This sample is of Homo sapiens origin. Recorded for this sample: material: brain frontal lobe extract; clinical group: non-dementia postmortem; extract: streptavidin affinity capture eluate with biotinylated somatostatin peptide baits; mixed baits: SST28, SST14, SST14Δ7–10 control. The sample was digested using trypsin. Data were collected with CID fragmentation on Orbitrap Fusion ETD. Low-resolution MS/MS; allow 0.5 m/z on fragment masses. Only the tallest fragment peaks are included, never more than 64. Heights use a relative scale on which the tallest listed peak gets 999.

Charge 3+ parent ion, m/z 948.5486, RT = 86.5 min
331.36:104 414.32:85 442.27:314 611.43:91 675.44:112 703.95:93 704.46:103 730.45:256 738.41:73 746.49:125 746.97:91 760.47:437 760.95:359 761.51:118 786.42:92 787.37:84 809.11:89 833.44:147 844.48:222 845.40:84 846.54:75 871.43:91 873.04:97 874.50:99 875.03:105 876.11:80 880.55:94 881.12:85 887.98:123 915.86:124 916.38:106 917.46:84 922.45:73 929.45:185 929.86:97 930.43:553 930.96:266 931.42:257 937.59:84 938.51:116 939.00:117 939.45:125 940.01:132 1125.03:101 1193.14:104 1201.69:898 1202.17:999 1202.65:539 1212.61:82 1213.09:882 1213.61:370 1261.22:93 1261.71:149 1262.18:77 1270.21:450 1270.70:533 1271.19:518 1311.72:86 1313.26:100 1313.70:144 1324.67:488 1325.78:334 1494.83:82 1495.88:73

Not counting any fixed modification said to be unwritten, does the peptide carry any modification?
Yes. On the peptide: an iTRAQ 8-plex tag on the N-terminus and an iTRAQ 8-plex tag on K4.

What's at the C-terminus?
R = arginine.

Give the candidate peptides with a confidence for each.
[iTRAQ8plex]-HPIK[iTRAQ8plex]HQGLPQEVLNENLLR - 99%

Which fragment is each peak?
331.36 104 ?
414.32 85 a_1
442.27 314 b_1
611.43 91 b_5++
675.44 112 b_6++
703.95 93 b_7++
704.46 103 ?
730.45 256 ?
738.41 73 ?
746.49 125 ?
746.97 91 ?
760.47 437 b_8++
760.95 359 ?
761.51 118 ?
786.42 92 ?
787.37 84 ?
809.11 89 b_9++
833.44 147 ?
844.48 222 ?
845.40 84 ?
846.54 75 ?
871.43 91 y_7
873.04 97 b_10++
874.50 99 ?
875.03 105 ?
876.11 80 ?
880.55 94 y_15++
881.12 85 ?
887.98 123 ?
915.86 124 ?
916.38 106 ?
917.46 84 ?
922.45 73 ?
929.45 185 ?
929.86 97 ?
930.43 553 ?
930.96 266 ?
931.42 257 ?
937.59 84 b_11++
938.51 116 ?
939.00 117 ?
939.45 125 ?
940.01 132 ?
1125.03 101 ?
1193.14 104 ?
1201.69 898 ?
1202.17 999 y_18++
1202.65 539 ?
1212.61 82 ?
1213.09 882 b_16-H2O++
1213.61 370 ?
1261.22 93 ?
1261.71 149 ?
1262.18 77 ?
1270.21 450 ?
1270.70 533 ?
1271.19 518 ?
1311.72 86 ?
1313.26 100 ?
1313.70 144 ?
1324.67 488 y_11
1325.78 334 y_11 iso1
1494.83 82 y_13
1495.88 73 y_13 iso1

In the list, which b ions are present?
b1, b5, b6, b7, b8, b9, b10 and b11.

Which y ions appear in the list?
y7, y11, y13, y15 and y18.

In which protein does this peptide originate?
Alpha-S1-casein (CSN1S1, P02662, Bos taurus), residues 19 to 37.